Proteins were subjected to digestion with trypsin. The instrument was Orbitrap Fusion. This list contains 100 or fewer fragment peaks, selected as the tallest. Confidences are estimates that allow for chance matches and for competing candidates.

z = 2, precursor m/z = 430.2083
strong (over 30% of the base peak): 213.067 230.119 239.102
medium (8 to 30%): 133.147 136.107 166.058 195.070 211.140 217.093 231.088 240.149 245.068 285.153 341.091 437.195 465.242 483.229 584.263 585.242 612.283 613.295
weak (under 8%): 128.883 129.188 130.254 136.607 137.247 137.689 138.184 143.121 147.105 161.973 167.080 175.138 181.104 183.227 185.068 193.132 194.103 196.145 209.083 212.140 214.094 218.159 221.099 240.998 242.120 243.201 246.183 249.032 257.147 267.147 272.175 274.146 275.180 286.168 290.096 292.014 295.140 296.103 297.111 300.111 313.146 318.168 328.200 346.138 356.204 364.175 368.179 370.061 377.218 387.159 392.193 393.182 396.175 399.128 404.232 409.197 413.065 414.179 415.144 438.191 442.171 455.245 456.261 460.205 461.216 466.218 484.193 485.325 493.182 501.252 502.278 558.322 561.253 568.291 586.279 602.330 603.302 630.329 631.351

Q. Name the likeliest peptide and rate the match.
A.
1. HTPFFPN	strong

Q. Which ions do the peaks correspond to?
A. 221.10 -> b2-H2O, 230.12 -> y2, 242.12 -> b4++, 318.17 -> b3-H2O, 364.18 -> b6++, 392.19 -> int PFF, 455.25 -> a4, 465.24 -> b4-H2O, 483.23 -> b4, 612.28 -> b5-H2O, 613.30 -> b5-H2O isotope